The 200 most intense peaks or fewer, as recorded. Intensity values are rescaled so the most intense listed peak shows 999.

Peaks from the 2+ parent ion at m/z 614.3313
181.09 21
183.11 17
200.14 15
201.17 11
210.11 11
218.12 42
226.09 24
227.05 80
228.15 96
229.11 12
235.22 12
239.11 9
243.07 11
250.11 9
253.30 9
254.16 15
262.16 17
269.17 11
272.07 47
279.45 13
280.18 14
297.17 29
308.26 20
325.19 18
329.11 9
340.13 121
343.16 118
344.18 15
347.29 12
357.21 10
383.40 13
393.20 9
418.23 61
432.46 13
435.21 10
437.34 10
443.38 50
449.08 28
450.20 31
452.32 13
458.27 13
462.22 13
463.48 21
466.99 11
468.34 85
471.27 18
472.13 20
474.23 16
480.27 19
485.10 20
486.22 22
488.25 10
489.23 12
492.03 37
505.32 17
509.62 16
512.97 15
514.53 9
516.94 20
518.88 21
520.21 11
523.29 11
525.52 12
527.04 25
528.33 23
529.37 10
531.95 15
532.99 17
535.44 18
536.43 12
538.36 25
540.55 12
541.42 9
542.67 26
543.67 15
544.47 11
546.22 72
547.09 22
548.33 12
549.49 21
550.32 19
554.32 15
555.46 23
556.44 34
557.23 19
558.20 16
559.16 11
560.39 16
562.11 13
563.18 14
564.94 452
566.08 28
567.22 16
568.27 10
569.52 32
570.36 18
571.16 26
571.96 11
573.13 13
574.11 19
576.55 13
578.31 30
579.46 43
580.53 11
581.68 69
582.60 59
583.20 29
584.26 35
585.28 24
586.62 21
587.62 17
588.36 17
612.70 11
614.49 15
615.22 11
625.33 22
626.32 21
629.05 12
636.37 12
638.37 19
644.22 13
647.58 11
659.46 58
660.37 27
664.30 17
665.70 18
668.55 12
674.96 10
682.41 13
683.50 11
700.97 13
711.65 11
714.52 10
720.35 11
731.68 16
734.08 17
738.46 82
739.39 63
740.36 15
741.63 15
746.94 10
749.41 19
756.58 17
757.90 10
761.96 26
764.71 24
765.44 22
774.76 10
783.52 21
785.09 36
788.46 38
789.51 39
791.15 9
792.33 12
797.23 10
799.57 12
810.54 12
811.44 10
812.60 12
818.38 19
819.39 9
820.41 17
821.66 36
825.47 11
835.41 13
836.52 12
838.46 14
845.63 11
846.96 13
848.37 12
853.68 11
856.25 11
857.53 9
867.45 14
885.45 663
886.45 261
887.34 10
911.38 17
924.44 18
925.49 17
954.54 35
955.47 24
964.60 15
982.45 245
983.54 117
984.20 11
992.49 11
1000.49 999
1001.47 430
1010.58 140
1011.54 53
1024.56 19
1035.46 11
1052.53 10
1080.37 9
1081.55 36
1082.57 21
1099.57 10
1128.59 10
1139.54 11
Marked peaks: 218.12 y2 +AK, 418.23 y4 +AE, 546.22 y5 +Q, 659.46 y6 +L, 788.46 y7 +E, 885.45 y8 +P, 1000.49 y9 +S(fo), 564.94 y10^2 +K, 228.15 b2 +VK, 343.16 b3 +S(fo), 1010.58 b9, 1081.55 b10 +A, 528.33 y5-18, 982.45 y9-18, 529.37 y5-18 13C, 547.09 y5 13C, 660.37 y6 13C, 886.45 y8 13C, 983.54 y9-18 13C, 1001.47 y9 13C, 1011.54 b9 13C, 1082.57 b10 13C
Proposed sequence: VKS(fo)PELQAEAK, probability 0.90
Modified residues: formylation on S3; Formula: C53H90N14O19; Share of listed intensity explained: 54%; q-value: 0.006; From protein: Apolipoprotein A-II (APOA2, P02652); Position in protein: 52-62; Organism: Homo sapiens; Residues whose order the peaks leave open: A8-E9

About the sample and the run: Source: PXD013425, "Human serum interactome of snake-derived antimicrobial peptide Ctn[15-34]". Sample species: Homo sapiens. Proteolysis was carried out with trypsin. Mass spectrometer: LTQ Orbitrap Velos. Fragmentation method: CID. The fragment scans are low resolution (about ±0.5 m/z).